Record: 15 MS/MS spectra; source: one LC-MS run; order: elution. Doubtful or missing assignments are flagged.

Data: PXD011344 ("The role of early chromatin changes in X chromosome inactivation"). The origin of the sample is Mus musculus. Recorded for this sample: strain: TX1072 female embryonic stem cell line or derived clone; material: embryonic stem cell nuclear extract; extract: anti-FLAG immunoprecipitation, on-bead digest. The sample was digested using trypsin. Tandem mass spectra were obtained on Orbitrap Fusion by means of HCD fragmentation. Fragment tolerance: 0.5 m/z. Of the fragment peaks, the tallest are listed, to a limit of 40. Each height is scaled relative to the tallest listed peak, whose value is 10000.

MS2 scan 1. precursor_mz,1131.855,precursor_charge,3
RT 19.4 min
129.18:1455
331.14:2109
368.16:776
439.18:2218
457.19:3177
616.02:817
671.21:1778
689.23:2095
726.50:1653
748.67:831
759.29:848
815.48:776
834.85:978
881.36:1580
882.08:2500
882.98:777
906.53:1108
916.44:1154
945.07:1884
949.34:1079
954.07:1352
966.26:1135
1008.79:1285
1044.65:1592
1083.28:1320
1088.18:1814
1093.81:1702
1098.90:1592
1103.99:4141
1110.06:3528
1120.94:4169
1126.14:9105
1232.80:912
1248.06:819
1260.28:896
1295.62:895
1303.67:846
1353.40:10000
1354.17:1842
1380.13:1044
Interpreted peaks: {"331.14": "y3", "916.44": "y18^2", "945.07": "y19^2", "1008.79": "y21^2", "1088.18": "y23^2", "1260.28": "y26^2", "1303.67": "y27^2", "1353.40": "y28^2", "457.19": "b4", "689.23": "b6", "368.16": "b3-H2O", "439.18": "b4-H2O", "671.21": "b6-H2O", "949.34": "b20-H2O^2", "1044.65": "y22^2 or b22^2", "1126.14": "parent-H2O^3"}
First choice: EQKAPC[Dioxidation]VSESQSAGAGPANAATQGKEGPYSEPSK, probability 40% or something unlisted, probability 60%

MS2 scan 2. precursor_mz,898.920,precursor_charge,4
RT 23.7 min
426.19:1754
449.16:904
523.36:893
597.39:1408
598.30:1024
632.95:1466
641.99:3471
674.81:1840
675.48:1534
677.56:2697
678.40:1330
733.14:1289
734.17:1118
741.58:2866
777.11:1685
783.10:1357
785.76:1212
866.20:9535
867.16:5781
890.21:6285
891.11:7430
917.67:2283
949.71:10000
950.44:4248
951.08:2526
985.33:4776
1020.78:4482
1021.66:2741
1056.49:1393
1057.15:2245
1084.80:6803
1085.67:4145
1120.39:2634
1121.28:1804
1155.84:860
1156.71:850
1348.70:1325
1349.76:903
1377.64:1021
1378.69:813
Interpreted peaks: {"950.44": "y9", "1377.64": "y14", "866.20": "y17^2", "985.33": "y20^2", "1020.78": "y21^2", "1084.80": "y23^2", "1120.39": "y24^2", "426.19": "b5", "523.36": "b6", "641.99": "b15^2", "741.58": "b18^2 or y24-H2O^3", "1056.49": "y22^2 or y35^3", "1378.69": "y14 13C"}
First choice: SSGPPPPSGSSGSEAAAGAAAPASQ[Deamidated]HPATGTGAVQTEAM[Oxidation]K, probability 40% or SSGPPPPSGSSGSEAAAGAAAPASQHPATGTGAVQTEAM[Oxidation]K at M+1, probability 30% or SSGPPPPSGSSGSEAAAGAAAPASQHPATGTGAVQ[Deamidated]TEAM[Oxidation]K, probability 10% or something unlisted, probability 20%

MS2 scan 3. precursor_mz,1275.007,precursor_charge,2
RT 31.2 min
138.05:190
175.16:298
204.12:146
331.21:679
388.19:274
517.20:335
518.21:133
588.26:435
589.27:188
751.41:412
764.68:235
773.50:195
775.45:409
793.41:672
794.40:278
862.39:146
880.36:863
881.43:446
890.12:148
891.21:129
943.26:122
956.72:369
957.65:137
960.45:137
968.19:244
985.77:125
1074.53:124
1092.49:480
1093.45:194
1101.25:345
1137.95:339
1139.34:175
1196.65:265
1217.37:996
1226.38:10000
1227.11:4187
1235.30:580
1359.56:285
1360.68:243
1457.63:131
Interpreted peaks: {"175.16": "y1", "331.21": "y2", "793.41": "y6", "960.45": "y7", "388.19": "b3", "517.20": "b4", "588.26": "b5", "751.41": "b6", "880.36": "b7", "1092.49": "b9", "775.45": "y6-H2O", "1196.65": "y11-H3PO4", "1359.56": "y12-H3PO4", "968.19": "y17-H3PO4^2", "1226.38": "parent-H3PO4^2", "518.21": "b4 13C", "589.27": "b5 13C", "794.40": "y6 13C", "881.43": "b7 13C", "1093.45": "b9 13C", "1360.68": "y12-H3PO4 13C"}
First choice: SYHEAYEPDYGGGYS[Phospho]PSYDRR, probability 85% or SYHEAYEPDYGGGYSPS[Phospho]YDRR, probability 10%
Protein's organism: Mus musculus

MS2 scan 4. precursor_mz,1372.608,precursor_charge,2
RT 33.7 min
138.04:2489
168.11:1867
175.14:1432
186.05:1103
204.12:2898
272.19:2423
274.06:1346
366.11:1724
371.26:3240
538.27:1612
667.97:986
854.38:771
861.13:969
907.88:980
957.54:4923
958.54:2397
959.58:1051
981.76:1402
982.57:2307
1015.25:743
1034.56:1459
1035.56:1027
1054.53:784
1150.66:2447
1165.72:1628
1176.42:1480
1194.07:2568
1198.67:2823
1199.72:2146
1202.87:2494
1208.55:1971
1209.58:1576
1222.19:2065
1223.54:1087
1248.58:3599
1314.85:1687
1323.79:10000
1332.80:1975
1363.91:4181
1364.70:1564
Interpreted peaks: {"175.14": "y1", "274.06": "y2", "371.26": "y3", "538.27": "y4", "854.38": "y7", "1054.53": "y9", "1248.58": "y11", "957.54": "y17^2", "1165.72": "y21^2", "1150.66": "y11-H3PO4", "272.19": "a3", "1323.79": "parent-H3PO4^2", "1363.91": "parent-H2O^2"}
First choice: LSVDNNTSATDYKSPPAENSDS[Phospho]PVR, probability 85% or something unlisted, probability 15%
Protein's organism: Mus musculus

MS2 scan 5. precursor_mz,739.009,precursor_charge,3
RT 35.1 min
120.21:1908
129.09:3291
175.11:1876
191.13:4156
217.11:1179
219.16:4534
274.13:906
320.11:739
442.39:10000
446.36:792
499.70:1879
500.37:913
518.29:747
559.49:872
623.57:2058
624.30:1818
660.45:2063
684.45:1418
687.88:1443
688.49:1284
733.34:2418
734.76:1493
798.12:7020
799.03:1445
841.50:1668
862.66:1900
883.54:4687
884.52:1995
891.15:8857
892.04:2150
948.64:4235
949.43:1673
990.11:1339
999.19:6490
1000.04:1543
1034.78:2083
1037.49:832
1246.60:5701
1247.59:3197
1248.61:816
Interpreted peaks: {"175.11": "y1", "446.36": "y3", "559.49": "y4", "883.54": "y7", "442.39": "y7^2", "499.70": "y8^2", "1246.60": "y10", "687.88": "y11^2", "798.12": "y13^2", "862.66": "y14^2", "891.15": "y15^2", "948.64": "y16^2", "999.19": "y17^2", "1034.78": "y18^2", "219.16": "b2", "320.11": "b3", "841.50": "b8", "990.11": "y17-H2O^2", "191.13": "a2", "733.34": "parent-H2O^3", "884.52": "y7 13C", "1247.59": "y10 13C"}
First choice: FATDGEGYKPC[Trioxidation]DPQVIRDR, probability 85% or something unlisted, probability 15%
Protein's organism: Mus musculus

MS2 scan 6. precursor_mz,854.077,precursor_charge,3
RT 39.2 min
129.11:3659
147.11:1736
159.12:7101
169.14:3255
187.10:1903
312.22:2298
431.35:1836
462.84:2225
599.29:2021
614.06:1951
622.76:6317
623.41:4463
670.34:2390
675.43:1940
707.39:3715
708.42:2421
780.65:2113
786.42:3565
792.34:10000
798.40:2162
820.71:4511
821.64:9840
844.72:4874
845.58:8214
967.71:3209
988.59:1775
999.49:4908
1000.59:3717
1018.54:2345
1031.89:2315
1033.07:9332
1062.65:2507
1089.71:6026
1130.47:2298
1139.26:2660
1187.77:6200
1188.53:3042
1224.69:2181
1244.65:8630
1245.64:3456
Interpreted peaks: {"147.11": "y1", "431.35": "y4", "675.43": "y6", "1018.54": "y9", "1244.65": "y11", "622.76": "y11^2", "988.59": "y19^2", "1031.89": "y20^2", "1089.71": "y21^2", "1139.26": "y22^2", "1187.77": "y23^2", "792.34": "y23^3", "187.10": "b2", "707.39": "b15^2", "129.11": "y1-H2O", "169.14": "b2-H2O", "159.12": "a2", "1245.64": "y11 13C"}
First choice: SVPVDSAEAQSGGMPEETLEN[Deamidated]GKVK, probability 85% or something unlisted, probability 15%
Protein's organism: Mus musculus

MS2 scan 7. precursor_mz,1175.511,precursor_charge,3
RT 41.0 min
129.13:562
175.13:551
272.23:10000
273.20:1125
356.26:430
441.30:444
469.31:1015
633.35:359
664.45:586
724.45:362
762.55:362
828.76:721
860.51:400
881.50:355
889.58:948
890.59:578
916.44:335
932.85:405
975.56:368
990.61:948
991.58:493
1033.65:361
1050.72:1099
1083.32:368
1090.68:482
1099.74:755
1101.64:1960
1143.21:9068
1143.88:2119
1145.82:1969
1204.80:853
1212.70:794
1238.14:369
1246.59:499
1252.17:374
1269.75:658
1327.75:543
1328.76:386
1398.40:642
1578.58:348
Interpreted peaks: {"175.13": "y1", "272.23": "y2", "881.50": "y7", "1246.59": "y10", "860.51": "y14^2", "1212.70": "y20^2", "356.26": "b3", "469.31": "b4", "889.58": "b8", "1101.64": "b10", "1327.75": "b12", "664.45": "b12^2", "762.55": "b14^2", "1269.75": "y22-H3PO4^2", "1033.65": "b19-H3PO4^2", "1578.58": "b28-H3PO4^2", "724.45": "a7", "1050.72": "y18-H3PO4^2 or y17^2", "1143.21": "parent-H3PO4^3", "890.59": "b8 13C", "1328.76": "b12 13C"}
First choice: KVQIPVSHPDPEPVS[Phospho]DNEDDSYDEEVHDPR, probability 90%
Protein's organism: Mus musculus

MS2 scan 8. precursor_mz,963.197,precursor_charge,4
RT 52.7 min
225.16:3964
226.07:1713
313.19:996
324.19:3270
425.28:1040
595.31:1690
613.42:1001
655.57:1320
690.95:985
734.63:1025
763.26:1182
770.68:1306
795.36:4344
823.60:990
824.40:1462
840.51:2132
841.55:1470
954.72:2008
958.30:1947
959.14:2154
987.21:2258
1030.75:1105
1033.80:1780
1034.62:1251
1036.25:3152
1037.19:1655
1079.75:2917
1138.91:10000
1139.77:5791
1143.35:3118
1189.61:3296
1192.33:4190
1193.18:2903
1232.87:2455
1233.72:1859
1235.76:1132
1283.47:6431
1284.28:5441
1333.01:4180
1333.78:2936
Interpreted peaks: {"1036.25": "y19^2", "1192.33": "y22^2", "795.36": "y22^3", "824.40": "y23^3", "313.19": "b3", "840.51": "b8", "655.57": "b12^2", "734.63": "b14^2", "1030.75": "y20-H3PO4^2", "595.31": "b6-NH3", "823.60": "b8-NH3", "987.21": "y19-H3PO4^2 or y18^2", "1079.75": "y20^2 or y10-H3PO4", "1143.35": "y21^2 or y22-H3PO4^2", "841.55": "b8 13C"}
First choice: KPSLVSDLPWEGASPQSPSFSGSEDSGS[Phospho]PKHQNTTK, probability 30% or KPSLVSDLPWEGASPQSPSFSGSEDSGSPKHQNTT[Phospho]K, probability 15% or KPSLVSDLPWEGASPQSPSFSGSEDSGSPKHQNT[Phospho]TK, probability 15% or something unlisted, probability 40%

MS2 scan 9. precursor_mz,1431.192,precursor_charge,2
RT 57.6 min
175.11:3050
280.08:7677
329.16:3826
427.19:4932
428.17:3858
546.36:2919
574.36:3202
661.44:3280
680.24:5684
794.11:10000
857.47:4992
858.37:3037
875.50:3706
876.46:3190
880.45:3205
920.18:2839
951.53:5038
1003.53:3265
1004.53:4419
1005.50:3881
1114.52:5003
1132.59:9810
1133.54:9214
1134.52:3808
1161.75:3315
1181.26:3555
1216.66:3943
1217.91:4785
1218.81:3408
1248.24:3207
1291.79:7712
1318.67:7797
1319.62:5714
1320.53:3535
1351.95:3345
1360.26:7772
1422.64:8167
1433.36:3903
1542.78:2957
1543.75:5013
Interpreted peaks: {"175.11": "y1", "329.16": "y3", "680.24": "y6", "880.45": "y8", "951.53": "y9", "1216.66": "y11", "1542.78": "y14", "1217.91": "y21^2", "280.08": "b3", "427.19": "b4", "574.36": "b5", "661.44": "b6", "875.50": "b8", "1003.53": "b9", "1132.59": "b10", "1318.67": "b11", "1543.75": "b13", "857.47": "b8-H2O", "1114.52": "b10-H2O", "546.36": "a5", "858.37": "b8-H2O 13C", "1319.62": "b11 13C"}
First choice: AAHFFSTLQEWPQTHQASISYTGPR at M+1, probability 65% or AAHFFSTLQEWPQ[Deamidated]THQASISYTGPR, probability 15% or something unlisted, probability 20%
Protein's organism: Mus musculus

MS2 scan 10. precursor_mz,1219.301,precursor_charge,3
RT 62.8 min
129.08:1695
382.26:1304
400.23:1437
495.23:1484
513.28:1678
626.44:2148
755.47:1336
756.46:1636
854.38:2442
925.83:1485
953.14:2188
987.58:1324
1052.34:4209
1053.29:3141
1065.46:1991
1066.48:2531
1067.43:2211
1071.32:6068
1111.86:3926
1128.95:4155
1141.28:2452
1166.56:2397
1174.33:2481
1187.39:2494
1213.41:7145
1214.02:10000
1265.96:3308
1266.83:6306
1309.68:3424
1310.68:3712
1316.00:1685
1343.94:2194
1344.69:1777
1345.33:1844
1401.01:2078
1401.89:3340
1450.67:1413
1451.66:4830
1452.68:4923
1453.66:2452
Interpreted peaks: {"1052.34": "y20^2", "1265.96": "y24^2", "1343.94": "y26^2", "1401.01": "y27^2", "1450.67": "y28^2", "1128.95": "y32^3", "400.23": "b4", "513.28": "b5", "626.44": "b6", "755.47": "b7", "854.38": "b8", "1309.68": "b13", "382.26": "b4-H2O", "495.23": "b5-H2O", "129.08": "a2"}
First choice: VGDKLLEVN[Deamidated]GVALQDAEHHEAVEALRGAGAAVQMR at M+1, probability 45% or VGDKLLEVNGVALQDAEHHEAVEALRGAGAAVQMR at M+2, probability 40% or something unlisted, probability 15%
Protein's organism: Mus musculus

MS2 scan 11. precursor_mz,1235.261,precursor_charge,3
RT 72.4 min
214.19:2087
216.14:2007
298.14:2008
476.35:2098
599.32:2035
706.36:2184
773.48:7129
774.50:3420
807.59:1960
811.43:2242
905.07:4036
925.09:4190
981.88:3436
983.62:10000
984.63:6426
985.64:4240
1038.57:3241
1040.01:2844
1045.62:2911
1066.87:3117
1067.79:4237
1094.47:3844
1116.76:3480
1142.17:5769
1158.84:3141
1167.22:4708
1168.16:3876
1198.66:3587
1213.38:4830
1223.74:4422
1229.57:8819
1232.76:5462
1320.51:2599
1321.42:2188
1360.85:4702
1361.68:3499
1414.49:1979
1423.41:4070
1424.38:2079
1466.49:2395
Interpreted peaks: {"476.35": "y4", "773.48": "y7", "983.62": "y9", "214.19": "b2", "1320.51": "b11", "925.09": "b15^2", "981.88": "b16^2", "1038.57": "b17^2", "1360.85": "b22^2", "298.14": "b3-NH3", "774.50": "y7 13C", "984.63": "y9 13C", "1321.42": "b11 13C"}
First choice: VNTTEEENFKQHYIDLNEEEQEPLPAELCLK at M+1, probability 40% or VNTTEEEN[Deamidated]FKQHYIDLNEEEQEPLPAELCLK, probability 25% or VNTTEEENFKQ[Deamidated]HYIDLNEEEQEPLPAELCLK, probability 15% or VN[Deamidated]TTEEENFKQHYIDLNEEEQEPLPAELCLK, probability 10% or something unlisted, probability 10%
Protein's organism: Mus musculus

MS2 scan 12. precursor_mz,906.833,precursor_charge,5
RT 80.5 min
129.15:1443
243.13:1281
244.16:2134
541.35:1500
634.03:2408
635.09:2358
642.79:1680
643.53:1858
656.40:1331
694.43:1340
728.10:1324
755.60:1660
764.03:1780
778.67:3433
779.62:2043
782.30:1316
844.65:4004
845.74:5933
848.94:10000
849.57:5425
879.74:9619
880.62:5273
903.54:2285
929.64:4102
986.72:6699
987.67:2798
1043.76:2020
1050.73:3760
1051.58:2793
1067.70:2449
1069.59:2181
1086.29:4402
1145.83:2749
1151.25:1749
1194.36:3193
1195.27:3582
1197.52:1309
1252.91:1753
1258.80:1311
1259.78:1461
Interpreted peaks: {"541.35": "y4", "656.40": "y5", "844.65": "y14^2", "929.64": "y16^2", "1086.29": "y19^2", "1151.25": "y20^2", "1194.36": "y21^2", "1069.59": "b9", "1197.52": "b10", "642.79": "b11^2", "764.03": "b13^2", "694.43": "b6-H2O", "903.54": "parent-H2O^5"}
First choice: LRAENQELDQSLELMDQESEAQDVAMTQ[Deamidated]TLQSLKDTQHR, probability 40% or LRAENQELDQSLELMDQESEAQDVAMTQTLQ[Deamidated]SLKDTQHR, probability 35% or something unlisted, probability 25%

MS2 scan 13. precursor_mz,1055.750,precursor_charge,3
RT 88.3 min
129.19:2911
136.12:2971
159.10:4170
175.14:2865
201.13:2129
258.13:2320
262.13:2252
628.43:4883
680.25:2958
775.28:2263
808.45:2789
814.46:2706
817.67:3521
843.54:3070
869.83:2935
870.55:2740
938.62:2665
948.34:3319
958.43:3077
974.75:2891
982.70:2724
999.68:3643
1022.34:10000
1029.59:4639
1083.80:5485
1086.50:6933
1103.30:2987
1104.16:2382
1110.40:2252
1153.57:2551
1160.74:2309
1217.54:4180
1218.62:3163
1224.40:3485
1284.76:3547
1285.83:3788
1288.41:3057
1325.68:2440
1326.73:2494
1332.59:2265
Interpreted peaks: {"175.14": "y1", "262.13": "y2", "680.25": "y6", "843.54": "y7", "958.43": "y8", "1029.59": "y9", "1086.50": "y10", "1217.54": "y11", "1288.41": "y12", "974.75": "b17^2", "136.12": "Imm-Y", "1218.62": "y11 13C"}
First choice: MEGM[Oxidation]DDDAEDRMSYLTAMGADYLSCDSR at M+1, probability 35% or MEGMDDDAEDRM[Oxidation]SYLTAMGADYLSCDSR at M+1, probability 35% or M[Oxidation]EGMDDDAEDRMSYLTAMGADYLSCDSR at M+1, probability 15%
Protein's organism: Mus musculus

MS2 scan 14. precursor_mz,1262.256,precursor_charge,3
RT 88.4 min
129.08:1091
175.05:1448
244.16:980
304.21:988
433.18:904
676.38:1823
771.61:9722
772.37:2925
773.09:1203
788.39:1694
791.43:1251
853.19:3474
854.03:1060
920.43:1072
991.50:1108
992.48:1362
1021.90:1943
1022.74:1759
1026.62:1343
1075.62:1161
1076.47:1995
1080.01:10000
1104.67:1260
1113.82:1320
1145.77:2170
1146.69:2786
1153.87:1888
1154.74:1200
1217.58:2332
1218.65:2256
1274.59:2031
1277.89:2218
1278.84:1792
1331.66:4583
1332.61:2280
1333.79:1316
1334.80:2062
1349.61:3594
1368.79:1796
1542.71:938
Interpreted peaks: {"304.21": "y2", "676.38": "y5", "791.43": "y6", "920.43": "y7", "991.50": "y8", "1217.58": "y10", "1274.59": "y11", "771.61": "y14^2", "853.19": "y15^2", "1153.87": "y20^2", "1277.89": "y22^2", "433.18": "b4", "788.39": "b7", "175.05": "b2 or y1", "1331.66": "y12 or b12", "1218.65": "y10 13C"}
First choice: SSEEQNLESLITFKEESQYPLGGPEAEDQMLER at M+1, probability 75% or SSEEQNLESLITFKEESQ[Deamidated]YPLGGPEAEDQMLER, probability 5% or something unlisted, probability 20%
Protein's organism: Mus musculus

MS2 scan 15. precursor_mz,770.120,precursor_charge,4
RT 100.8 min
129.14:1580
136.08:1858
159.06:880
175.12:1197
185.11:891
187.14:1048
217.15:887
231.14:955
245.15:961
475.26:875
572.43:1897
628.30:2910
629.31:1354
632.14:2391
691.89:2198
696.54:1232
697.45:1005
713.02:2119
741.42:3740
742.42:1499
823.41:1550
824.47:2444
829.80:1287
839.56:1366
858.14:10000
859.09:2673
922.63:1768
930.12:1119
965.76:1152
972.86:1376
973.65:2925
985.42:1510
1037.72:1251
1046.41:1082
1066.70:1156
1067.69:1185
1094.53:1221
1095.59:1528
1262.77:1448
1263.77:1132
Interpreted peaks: {"175.12": "y1", "858.14": "y14^2", "572.43": "y14^3", "922.63": "y15^2", "972.86": "y16^2", "1046.41": "y17^2", "628.30": "b5", "741.42": "b6", "985.42": "b8", "1037.72": "y17-H2O^2", "136.08": "Imm-Y", "629.31": "b5 13C", "742.42": "b6 13C"}
First choice: HIDDFLPFFTEPEAGNFYTREDFLR at M+1, probability 90%
Protein's organism: Mus musculus